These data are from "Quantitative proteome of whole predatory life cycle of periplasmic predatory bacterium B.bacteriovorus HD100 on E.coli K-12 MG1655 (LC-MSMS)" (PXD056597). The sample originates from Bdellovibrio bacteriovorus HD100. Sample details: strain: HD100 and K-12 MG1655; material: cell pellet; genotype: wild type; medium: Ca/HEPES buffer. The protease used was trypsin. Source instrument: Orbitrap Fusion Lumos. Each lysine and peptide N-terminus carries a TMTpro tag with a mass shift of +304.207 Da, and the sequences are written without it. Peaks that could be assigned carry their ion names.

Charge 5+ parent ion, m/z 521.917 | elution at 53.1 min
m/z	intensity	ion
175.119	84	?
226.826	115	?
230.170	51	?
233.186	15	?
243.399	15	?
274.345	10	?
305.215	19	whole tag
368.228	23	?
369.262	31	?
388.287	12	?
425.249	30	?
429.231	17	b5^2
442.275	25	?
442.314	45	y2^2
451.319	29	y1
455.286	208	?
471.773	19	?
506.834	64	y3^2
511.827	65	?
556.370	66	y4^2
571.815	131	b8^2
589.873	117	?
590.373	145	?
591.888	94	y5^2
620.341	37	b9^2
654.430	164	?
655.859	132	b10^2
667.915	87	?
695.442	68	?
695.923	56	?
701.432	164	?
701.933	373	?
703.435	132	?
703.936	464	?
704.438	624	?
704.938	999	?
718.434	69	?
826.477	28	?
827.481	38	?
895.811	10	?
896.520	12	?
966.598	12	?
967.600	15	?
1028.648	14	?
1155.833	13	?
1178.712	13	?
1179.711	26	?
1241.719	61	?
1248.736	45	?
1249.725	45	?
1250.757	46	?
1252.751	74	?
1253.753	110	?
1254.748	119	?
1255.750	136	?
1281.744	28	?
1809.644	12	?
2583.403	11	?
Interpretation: RSHDGLTAPAIAVEKK (prob. 0.90)
Modifications: only the fixed ones
Formula: C97[13C]21H200N26[15N]6O32
Calculated mass: 2604.5533 Da
Share of listed intensity explained: 11%
Backbone bonds with an ion: 9 of 15
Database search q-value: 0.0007
Protein's organism: Bdellovibrio bacteriovorus
Measured neutral mass: 2604.549 Da